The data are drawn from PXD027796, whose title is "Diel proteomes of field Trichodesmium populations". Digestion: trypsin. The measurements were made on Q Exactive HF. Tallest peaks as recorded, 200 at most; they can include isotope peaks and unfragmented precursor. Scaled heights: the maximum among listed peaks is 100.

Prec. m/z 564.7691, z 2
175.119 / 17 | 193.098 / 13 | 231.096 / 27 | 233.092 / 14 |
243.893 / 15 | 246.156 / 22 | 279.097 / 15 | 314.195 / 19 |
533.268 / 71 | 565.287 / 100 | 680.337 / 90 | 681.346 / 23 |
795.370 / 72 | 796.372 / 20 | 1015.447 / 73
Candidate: LGYDFGTEAR 0.99
Calculated mass: 1127.5247 Da; Explained intensity: 73%; Bonds covered: 6 of 9; Neutral mass: 1127.524 Da; Peptide ends: one end was not made by the enzyme; Residues the ladder does not order: G2-Y3, G6-E8
Explained peaks: 175.119 is y1 | 231.096 is TE internal | 246.156 is y2 | 279.097 is YD internal | 533.268 is y5 | 680.337 is y6 | 681.346 is y6 13C | 795.370 is y7 | 796.372 is y7 13C | 1015.447 is y9